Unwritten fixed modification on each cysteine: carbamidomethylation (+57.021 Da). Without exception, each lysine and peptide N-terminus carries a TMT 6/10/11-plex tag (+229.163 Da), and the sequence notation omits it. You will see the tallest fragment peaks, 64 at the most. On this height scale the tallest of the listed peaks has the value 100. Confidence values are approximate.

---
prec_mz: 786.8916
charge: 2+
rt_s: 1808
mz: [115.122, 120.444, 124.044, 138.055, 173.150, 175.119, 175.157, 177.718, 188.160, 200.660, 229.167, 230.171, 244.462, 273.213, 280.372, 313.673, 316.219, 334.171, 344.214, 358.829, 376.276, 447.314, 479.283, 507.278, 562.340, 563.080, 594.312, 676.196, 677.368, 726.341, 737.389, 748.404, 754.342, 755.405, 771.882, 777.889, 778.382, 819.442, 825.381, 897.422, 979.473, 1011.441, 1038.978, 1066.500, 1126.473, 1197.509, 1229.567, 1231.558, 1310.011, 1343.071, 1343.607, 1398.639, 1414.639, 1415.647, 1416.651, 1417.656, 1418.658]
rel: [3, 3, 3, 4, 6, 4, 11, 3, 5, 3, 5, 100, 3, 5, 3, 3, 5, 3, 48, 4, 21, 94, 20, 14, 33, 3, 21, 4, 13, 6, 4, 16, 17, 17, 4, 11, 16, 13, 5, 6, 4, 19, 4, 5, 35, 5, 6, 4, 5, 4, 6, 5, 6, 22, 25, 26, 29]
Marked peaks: {"376.276": "y1", "447.314": "y2", "562.340": "y3", "677.368": "y4", "748.404": "y5", "819.442": "y6", "979.473": "y7", "1066.500": "y8", "1229.567": "y9", "344.214": "b1", "507.278": "b2", "594.312": "b3", "754.342": "b4", "825.381": "b5", "1011.441": "b7", "1126.473": "b8", "1197.509": "b9", "316.219": "a1", "479.283": "a2", "726.341": "a4", "777.889": "precursor-H2O++", "778.382": "precursor-NH3++", "230.171": "tag ion"}
Peptide call: NYSCAADDAK
Confidence in the match: near certain, 99%
PTMs: only the fixed ones
Formula: C60[13C]8H107N15[15N]2O23S
Calculated monoisotopic mass: 1571.7656 Da
From protein: SGT1 homolog, MIS12 kinetochore complex assembly cochaperone (SUGT1, I3KR02)
Position in protein: 49-58
Taxon: Oreochromis niloticus
Order not fixed by the main ion series: none

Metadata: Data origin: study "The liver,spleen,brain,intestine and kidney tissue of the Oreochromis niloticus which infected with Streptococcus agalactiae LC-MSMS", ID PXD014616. Derived from Oreochromis niloticus niloticus. Conditions of this sample: fraction: 5. The sample was digested using trypsin. The measurements used Q Exactive as the mass spectrometer and HCD for fragmentation.